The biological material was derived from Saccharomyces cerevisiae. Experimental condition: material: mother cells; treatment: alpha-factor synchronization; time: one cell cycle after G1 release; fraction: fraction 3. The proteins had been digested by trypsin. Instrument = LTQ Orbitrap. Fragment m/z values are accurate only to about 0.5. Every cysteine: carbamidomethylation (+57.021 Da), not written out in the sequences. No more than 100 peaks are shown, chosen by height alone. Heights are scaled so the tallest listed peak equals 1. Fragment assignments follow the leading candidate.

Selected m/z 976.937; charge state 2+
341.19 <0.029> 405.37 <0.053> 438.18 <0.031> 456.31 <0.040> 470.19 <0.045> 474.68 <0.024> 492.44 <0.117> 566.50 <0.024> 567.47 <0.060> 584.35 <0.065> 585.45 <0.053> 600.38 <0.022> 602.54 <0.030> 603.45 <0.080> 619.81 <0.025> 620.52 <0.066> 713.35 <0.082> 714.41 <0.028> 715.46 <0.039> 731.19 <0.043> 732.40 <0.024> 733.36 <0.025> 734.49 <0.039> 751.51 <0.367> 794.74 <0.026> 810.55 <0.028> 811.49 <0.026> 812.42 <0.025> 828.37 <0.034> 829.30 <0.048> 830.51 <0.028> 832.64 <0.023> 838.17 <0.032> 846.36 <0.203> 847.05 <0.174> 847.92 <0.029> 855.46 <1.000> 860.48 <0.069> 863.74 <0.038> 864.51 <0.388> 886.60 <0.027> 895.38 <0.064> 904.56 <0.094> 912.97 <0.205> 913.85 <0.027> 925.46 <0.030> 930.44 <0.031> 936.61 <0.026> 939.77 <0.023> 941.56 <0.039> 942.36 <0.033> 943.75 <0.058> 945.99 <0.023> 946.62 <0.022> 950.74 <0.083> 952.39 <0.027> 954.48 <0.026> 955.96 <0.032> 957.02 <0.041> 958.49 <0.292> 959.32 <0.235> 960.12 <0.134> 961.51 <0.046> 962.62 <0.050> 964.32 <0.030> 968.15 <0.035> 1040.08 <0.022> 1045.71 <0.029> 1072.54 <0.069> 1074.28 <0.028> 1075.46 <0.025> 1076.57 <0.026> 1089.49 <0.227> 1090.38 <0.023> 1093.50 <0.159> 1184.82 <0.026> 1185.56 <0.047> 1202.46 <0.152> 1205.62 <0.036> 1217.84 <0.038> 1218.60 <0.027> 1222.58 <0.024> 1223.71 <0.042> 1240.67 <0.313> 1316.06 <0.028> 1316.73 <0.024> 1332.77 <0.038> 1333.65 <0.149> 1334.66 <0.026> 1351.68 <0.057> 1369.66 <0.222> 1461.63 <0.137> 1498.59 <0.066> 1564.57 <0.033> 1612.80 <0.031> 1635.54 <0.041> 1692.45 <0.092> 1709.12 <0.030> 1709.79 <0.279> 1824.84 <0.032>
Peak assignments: 405.37 [y4], 492.44 [y5], 751.51 [y7], 864.51 [y8], 1093.50 [y10], 1240.67 [y11], 1369.66 [y12], 1612.80 [y14], 1709.79 [y15], 855.46 [y15++], 1824.84 [y16], 912.97 [y16++], 341.19 [b3], 584.35 [b5], 713.35 [b6], 860.48 [b7], 1089.49 [b9], 1202.46 [b10], 1333.65 [b11], 1461.63 [b12], 603.45 [y6-NH3], 733.36 [y7-H2O], 961.51 [y9-H2O], 1076.57 [y10-NH3], 1222.58 [y11-H2O], 1351.68 [y12-H2O], 438.18 [b4-NH3], 1072.54 [b9-NH3], 1185.56 [b10-NH3], 846.36 [y8-H2O or y15-H2O++], 714.41 [b6 isotope], 1090.38 [b9 isotope], 1334.66 [b11 isotope]
Best candidate: KDPNEEFNDIMQSSGNK (prob. 99%)
Modified residues: none
Monoisotopic mass: 1951.8582 Da
Matched intensity: 60%
Bonds covered: 11 of 16
Measured neutral mass: 1951.859 Da